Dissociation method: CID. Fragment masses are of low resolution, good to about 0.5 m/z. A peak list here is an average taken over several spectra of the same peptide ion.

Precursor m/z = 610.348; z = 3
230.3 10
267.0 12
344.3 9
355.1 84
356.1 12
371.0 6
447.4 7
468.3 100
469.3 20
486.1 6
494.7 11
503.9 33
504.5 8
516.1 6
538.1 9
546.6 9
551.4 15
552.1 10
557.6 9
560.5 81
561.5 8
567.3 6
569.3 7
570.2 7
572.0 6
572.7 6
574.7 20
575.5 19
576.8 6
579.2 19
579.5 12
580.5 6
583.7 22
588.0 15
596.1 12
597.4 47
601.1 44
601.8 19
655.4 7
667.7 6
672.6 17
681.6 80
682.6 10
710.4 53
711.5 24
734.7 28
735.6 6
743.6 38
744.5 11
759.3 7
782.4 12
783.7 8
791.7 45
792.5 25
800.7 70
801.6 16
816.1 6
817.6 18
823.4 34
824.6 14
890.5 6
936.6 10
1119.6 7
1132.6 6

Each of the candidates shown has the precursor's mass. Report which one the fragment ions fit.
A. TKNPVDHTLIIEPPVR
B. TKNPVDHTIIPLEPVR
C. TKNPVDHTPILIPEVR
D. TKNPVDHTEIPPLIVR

A

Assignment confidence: 99%
Fragment annotation:
230.3	b2
344.3	b3
447.4	b8^2
468.3	y4
469.3	y4+i
503.9	b9^2
551.4	b10-H2O^2
560.5	b10^2
576.8	y15^3
588.0	y10^2
597.4	y5
655.4	b6
672.6	b12-H2O^2
681.6	b12^2
710.4	y6
711.5	y6+i
743.6	y13^2
800.7	y14^2
823.4	y7
824.6	y7+i
936.6	y8
1119.6	b10